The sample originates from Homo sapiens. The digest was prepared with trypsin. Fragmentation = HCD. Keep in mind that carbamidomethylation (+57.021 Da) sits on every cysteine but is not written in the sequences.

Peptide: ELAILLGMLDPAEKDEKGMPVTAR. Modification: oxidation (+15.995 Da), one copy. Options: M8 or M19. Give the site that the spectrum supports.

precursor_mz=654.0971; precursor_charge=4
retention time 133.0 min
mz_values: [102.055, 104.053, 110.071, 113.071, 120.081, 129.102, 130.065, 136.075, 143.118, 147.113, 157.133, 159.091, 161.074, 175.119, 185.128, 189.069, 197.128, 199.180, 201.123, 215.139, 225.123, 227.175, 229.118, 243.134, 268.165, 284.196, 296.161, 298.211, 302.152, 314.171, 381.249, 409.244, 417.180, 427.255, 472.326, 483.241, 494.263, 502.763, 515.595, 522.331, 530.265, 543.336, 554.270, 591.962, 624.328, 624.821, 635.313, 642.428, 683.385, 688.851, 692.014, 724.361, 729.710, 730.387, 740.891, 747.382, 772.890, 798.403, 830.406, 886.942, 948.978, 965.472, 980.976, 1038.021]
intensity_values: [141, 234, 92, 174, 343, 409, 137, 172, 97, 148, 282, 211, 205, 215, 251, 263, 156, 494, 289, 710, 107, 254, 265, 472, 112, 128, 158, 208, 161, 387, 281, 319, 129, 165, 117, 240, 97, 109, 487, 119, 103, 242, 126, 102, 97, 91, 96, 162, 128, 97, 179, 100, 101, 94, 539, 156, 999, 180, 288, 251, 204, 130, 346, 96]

M19, not M8, is consistent with y14³⁺ at 515.595, y14²⁺ at 772.890 and y15²⁺ at 830.406. Result: site M19, ELAILLGMLDPAEKDEKGM[Oxidation]PVTAR.

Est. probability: 0.99
Marked peaks: 175.12: y1; 747.38: y7; 502.76: y9²⁺; 624.33: y11²⁺; 688.85: y12²⁺; 724.36: y13²⁺; 483.24: y13³⁺; 772.89: y14²⁺; 515.60: y14³⁺; 830.41: y15²⁺; 886.94: y16²⁺; 635.31: y17³⁺; 980.98: y18²⁺; 692.01: y19³⁺; 729.71: y20³⁺; 243.13: b2; 314.17: b3; 427.26: b4; 683.39: y7-CH4SO; 740.89: y14-CH4SO²⁺; 798.40: y15-CH4SO²⁺; 948.98: y18-CH4SO²⁺; 225.12: b2-H2O; 296.16: b3-H2O; 409.24: b4-H2O; 522.33: b5-H2O; 102.06: a1; 215.14: a2; 157.13: int. LA-CO; 161.07: int. GM-CO; 185.13: int. LA; 189.07: int. GM; 197.13: int. PV; 199.18: int. IL-CO; 201.12: int. VT; 227.18: int. IL; 229.12: int. LD; 284.20: int. LLG; 298.21: int. LAI; 302.15: int. LGM; 417.18: int. GMLD; 104.05: M immonium